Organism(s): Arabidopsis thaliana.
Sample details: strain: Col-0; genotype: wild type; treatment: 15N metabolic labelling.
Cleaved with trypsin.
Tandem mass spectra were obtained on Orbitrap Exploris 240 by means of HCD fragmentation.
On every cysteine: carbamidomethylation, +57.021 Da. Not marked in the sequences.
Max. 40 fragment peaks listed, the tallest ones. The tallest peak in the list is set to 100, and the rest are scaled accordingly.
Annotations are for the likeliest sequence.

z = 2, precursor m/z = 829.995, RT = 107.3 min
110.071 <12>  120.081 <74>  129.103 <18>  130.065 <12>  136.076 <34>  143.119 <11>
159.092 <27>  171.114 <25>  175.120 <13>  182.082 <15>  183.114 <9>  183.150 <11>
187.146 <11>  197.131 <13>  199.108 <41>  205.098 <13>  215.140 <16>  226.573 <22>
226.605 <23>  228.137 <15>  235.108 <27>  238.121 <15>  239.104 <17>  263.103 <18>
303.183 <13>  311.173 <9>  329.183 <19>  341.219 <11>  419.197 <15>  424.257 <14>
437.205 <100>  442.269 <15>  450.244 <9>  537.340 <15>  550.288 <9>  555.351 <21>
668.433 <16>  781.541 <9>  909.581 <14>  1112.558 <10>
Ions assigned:
| m/z | ion |
|---|---|
| 182.082 | y1+ +Y |
| 239.104 | y2+ +G |
| 437.205 | y4+ +PT |
| 550.288 | y5+ +L |
| 215.140 | b2+ +TL |
| 329.183 | b3+ +N |
| 442.269 | b4+ +L |
| 555.351 | b5+ +L |
| 668.433 | b6+ +L |
| 909.581 | b9+ +LGA |
| 419.197 | y4-H2O+ |
| 197.131 | b2-H2O+ |
| 311.173 | b3-H2O+ |
| 424.257 | b4-H2O+ |
| 537.340 | b5-H2O+ |
| 187.146 | a2+ |
| 143.119 | LG-CO internal |
| 171.114 | LG internal |
| 199.108 | PT internal |
| 228.137 | LN internal |
| 341.219 | LNL internal |
| 136.076 | Y immonium |
Match: TLNLLLLGALSLPTGY
Assignment confidence: 99%
Modifications: none; Formula: C78H131N17O22; Theoretical neutral mass: 1657.9655 Da; Matched intensity: 57%; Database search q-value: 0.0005; Termini: one end was not made by the enzyme; Order not shown by the fragments: T1-L2, L7-A9, L10-S11, P13-T14